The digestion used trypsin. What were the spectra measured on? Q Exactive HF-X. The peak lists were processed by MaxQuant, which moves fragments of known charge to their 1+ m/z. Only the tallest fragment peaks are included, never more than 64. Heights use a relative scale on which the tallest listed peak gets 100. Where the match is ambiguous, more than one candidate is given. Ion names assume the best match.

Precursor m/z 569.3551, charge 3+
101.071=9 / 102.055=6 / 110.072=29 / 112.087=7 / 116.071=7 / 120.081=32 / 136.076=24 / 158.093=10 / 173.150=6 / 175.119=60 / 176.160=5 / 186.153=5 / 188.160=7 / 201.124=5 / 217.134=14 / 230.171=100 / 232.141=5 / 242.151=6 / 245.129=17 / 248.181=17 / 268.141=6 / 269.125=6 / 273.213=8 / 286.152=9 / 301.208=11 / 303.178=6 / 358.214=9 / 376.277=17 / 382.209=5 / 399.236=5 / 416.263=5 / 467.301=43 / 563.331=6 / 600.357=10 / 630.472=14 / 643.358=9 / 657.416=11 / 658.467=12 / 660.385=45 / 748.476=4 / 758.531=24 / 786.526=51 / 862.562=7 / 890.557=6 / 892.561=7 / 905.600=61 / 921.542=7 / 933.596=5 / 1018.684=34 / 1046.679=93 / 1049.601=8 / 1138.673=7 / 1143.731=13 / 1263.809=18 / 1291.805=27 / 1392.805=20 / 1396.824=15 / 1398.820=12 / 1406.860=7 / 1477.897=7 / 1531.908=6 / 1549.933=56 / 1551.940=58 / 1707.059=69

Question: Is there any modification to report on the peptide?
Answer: Yes, the peptide is modified: a TMT 6/10/11-plex tag on the N-terminus and a TMT 6/10/11-plex tag on K2.

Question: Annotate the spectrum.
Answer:
175.119	y(1)+
303.178	y(2)+
416.263	y(3)+
563.331	y(4)+
660.385	y(5)+
301.208	b(1)+
658.467	b(2)+
786.526	b(3)+
933.596	b(4)+
467.301	b(4)++
1046.679	b(5)+
1143.731	b(6)+
158.093	y(1)-NH3+
286.152	y(2)-NH3+
399.236	y(3)-NH3+
643.358	y(5)-NH3+
273.213	a(1)+
630.472	a(2)+
758.531	a(3)+
905.600	a(4)+
1018.684	a(5)+
358.214	internal-FLP
101.071	imm Q
112.087	imm R-NH3
120.081	imm F
230.171	intact tag

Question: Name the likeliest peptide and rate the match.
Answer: [TMT6plex]-AK[TMT6plex]QFLPFLQR - 99%